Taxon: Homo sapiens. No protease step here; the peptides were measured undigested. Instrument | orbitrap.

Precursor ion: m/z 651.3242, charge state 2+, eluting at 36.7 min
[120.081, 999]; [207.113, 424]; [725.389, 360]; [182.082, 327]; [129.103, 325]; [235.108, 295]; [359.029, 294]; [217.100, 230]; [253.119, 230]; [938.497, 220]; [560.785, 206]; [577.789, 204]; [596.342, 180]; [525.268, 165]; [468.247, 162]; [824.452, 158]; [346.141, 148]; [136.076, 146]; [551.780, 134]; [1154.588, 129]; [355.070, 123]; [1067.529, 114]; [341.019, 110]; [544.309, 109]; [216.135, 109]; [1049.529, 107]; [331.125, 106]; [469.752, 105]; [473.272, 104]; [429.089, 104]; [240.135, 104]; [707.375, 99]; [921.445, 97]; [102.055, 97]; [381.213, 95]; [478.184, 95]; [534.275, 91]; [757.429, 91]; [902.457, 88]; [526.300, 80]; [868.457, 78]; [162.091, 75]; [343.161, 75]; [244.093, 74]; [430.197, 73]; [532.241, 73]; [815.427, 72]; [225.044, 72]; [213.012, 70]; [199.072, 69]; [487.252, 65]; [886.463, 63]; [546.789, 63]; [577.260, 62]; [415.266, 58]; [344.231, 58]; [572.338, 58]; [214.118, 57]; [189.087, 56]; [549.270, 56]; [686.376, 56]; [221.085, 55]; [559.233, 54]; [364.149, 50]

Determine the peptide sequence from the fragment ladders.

Since the precursor at m/z 651.3242 has charge 2+, its neutral mass is 1300.634 Da.

y-ion series, C-terminus onward, starting at 19.018 (water plus a proton):
y1 182.082: +163.064 = Y
y2 253.119: +71.037 = A
y3 381.213: +128.094 = K
y4 468.247: +87.034 = S
y5 596.342: +128.095 = K
y6 725.389: +129.047 = E
y7 824.452: +99.063 = V
y8 938.497: +114.045 = N
y9 1067.529: +129.032 = E
MH+ - last y ion: 234.11 = perhaps A + Y, or F + S, or H + P (order unknown)

b ladder, read from the N-terminal end, beginning with a proton (1.007):
b2 235.108: +234.101 = perhaps A + Y, or F + S, or H + P (order unknown)
b3 364.149: +129.041 = E
b5 577.260: +213.111 = perhaps G + R, or N + V (order unknown)
b? 1049.529: +472.269 = unidentified residues
From the end of the b ladder to the whole peptide (MH+, less water): 234.10 = perhaps A + Y, or F + S, or H + P (order unknown)

Result: [234.101 Da]ENVEKSKAY, incomplete where a mass is shown.

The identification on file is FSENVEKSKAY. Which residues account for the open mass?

FS accounts for the 234.101 gap (calc. 234.100).
Peptide mass: 1300.630 Da (calculated).

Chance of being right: 99%
Peak annotations: {"102.055": "Imm-E", "120.081": "Imm-F", "136.076": "Imm-Y", "182.082": "y1", "207.113": "a2", "214.118": "int NV", "216.135": "int KS", "217.100": "b2-H2O", "235.108": "b2", "244.093": "int EN", "253.119": "y2", "331.125": "int SEN", "343.161": "int ENV", "344.231": "int KSK", "346.141": "b3-H2O", "364.149": "b3", "381.213": "y3", "415.266": "int KSKA", "430.197": "int SENV", "468.247": "y4", "469.752": "y8²⁺", "473.272": "int EKSK", "525.268": "b9²⁺", "534.275": "y9²⁺", "549.270": "a5", "551.780": "b10-H2O²⁺", "560.785": "b10²⁺", "577.260": "b5", "577.789": "y10²⁺", "596.342": "y5", "707.375": "y6-H2O", "725.389": "y6", "824.452": "y7", "938.497": "y8", "1049.529": "b9", "1067.529": "y9"}